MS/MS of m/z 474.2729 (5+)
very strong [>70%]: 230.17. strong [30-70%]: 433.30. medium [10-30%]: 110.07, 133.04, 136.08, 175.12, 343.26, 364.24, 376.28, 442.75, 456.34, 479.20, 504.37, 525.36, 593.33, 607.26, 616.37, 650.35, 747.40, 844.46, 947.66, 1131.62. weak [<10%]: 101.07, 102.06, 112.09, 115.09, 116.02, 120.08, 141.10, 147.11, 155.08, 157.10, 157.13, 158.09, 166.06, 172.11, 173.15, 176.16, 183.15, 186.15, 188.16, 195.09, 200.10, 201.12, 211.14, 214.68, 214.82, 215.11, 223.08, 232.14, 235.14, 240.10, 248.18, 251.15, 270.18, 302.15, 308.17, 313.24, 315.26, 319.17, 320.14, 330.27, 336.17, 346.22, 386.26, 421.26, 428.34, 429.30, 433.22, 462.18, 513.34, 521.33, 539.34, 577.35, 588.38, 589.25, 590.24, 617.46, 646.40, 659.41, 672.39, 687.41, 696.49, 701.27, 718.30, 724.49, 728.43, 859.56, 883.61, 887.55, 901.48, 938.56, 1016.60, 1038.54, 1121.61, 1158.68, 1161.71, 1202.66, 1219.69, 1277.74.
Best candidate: (tmt)-K(tmt)HYEDAQVPLTNHK(tmt)
Confidence: 0.99
Lower-ranked matches: -
PTMs: a TMT 6/10/11-plex tag on the N-terminus, a TMT 6/10/11-plex tag on K1 and a TMT 6/10/11-plex tag on K14; Error: -1.4 ppm; Explained intensity: 29%; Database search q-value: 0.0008; From protein: Ubiquitin carboxyl-terminal hydrolase 3 (USP3, Q9Y6I4); Residues: 59-72; Observed mass: 2366.328 Da
Ions assigned: {"tag ion": 230.17, "immonium H": 110.07, "y1+": 376.28, "b5+": 1131.62, "immonium Y": 136.08, "b2+": 724.49, "immonium Q": 101.07, "y2+": 513.34, "y5++": 421.26, "a2+": 696.49, "y4+": 728.43, "b6+": 1202.66, "b4+": 1016.60, "immonium E": 102.06, "a3+": 859.56, "y6+": 938.56, "b3+": 887.55}

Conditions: The sample comes from Homo sapiens. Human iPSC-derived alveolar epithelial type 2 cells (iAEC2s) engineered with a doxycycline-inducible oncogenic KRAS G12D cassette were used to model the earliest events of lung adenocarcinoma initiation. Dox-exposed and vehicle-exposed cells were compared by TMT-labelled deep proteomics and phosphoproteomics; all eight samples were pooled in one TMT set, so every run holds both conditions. Experimental condition: strain: iPSC line with NKX2-1 GFP and SFTPC tdTomato reporters; material: iPSC-derived alveolar epithelial type 2 cells; genotype: doxycycline-inducible KRAS G12D in AAVS1; extract: whole proteome; tmt mix: doxycycline vs vehicle. Digestion protease: trypsin. Measured on Q Exactive HF-X. Processing: isotope clusters collapsed and converted to charge 1; other peaks left as measured.